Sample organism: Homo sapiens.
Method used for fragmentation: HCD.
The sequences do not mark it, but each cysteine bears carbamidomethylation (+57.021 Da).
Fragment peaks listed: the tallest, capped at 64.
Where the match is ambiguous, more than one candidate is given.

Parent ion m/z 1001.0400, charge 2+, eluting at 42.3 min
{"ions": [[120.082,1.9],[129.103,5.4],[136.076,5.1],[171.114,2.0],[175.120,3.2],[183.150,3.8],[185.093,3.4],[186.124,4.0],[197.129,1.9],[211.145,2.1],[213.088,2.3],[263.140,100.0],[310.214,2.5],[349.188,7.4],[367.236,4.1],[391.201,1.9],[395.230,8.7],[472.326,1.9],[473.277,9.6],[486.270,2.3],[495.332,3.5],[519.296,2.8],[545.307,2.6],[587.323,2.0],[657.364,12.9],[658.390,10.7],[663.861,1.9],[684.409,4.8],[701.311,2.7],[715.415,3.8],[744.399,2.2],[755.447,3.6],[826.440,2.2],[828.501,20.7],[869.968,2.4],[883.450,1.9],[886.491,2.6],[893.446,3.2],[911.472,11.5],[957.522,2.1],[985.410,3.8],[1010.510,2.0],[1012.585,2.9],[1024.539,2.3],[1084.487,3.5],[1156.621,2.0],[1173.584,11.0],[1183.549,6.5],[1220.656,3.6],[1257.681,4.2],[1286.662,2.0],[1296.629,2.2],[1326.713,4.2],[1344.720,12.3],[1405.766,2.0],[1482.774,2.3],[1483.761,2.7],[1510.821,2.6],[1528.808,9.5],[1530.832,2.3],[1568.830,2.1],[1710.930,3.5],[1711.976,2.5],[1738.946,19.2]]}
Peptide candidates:
- AVYGKPVLPSGSTSPSPLPF - 0.99
PTMs: none
Calculated monoisotopic mass: 2000.0619 Da
Mass error: +1.8 ppm
Protein match: Apoptosis-stimulating of p53 protein 1 (PPP1R13B, Q96KQ4)
Protein positions: 607-626
Species: Homo sapiens
Identified fragments:
immonium F	120.082
immonium Y	136.076
b(2)	171.114
internal LP-28	183.150
internal PS	185.093
internal GK	186.124
internal PV	197.129
internal LP	211.145
y(2)	263.140
internal PVL	310.214
internal YGK	349.188
b(4)	391.201
internal PSPL	395.230
y(4)	473.277
b(5)	519.296
y(6)	657.364
b(14)-18^2+	663.861
b(7)	715.415
y(7)	744.399
b(8)	828.501
b(18)^2+	869.968
b(10)	1012.585
y(12)	1173.584
b(13)	1257.681
y(13)	1286.662
b(14)-18	1326.713
b(14)	1344.720
y(15)	1482.774
b(16)	1528.808
b(18)	1738.946